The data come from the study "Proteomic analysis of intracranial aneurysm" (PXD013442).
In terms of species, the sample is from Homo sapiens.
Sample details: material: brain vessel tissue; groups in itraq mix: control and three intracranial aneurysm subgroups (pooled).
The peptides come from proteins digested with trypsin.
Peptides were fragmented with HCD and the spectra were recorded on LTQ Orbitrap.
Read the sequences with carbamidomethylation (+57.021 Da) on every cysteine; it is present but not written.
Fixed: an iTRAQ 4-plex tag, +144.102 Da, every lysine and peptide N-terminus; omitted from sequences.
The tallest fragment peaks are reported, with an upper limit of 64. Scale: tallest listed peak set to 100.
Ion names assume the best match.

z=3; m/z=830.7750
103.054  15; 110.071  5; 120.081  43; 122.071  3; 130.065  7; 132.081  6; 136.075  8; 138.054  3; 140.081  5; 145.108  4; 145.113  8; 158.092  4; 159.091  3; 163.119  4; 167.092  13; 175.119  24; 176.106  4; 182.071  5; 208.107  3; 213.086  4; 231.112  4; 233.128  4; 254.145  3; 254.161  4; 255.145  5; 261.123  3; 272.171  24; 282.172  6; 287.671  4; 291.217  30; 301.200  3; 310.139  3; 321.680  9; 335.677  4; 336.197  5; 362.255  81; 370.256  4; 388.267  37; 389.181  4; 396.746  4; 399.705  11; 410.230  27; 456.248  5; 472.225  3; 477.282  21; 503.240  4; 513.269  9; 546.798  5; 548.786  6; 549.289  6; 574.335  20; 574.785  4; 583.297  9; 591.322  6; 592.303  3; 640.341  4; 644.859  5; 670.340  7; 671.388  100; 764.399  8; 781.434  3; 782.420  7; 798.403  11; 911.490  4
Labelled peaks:
291.217: y1
362.255: y2
477.282: y3
574.335: y4
287.671: y4^2+
671.388: y5
336.197: y5^2+
282.172: b1
410.230: b2
254.145: b3^2+
670.340: b4
335.677: b4^2+
798.403: b5
399.705: b5^2+
911.490: b6
456.248: b6^2+
513.269: b7^2+
548.786: b8^2+
592.303: b9^2+
781.434: y6-H2O
782.420: y6-NH3
583.297: b9-H2O^2+
640.341: b10-NH3^2+
764.399: b12-NH3^2+
213.086: internal PD
233.128: internal PY-CO
261.123: internal PY
310.139: internal PPD
389.181: internal QPY
110.071: H immonium
120.081: F immonium
136.075: Y immonium
549.289: b8^2+ isotope
Candidate peptides:
- HQPYQLNASLFTFQPPDAK - very strong, 99%
Monoisotopic mass: 2489.2947 Da | Error: +3.4 ppm | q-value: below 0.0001 | Precursor neutral mass: 2489.303 Da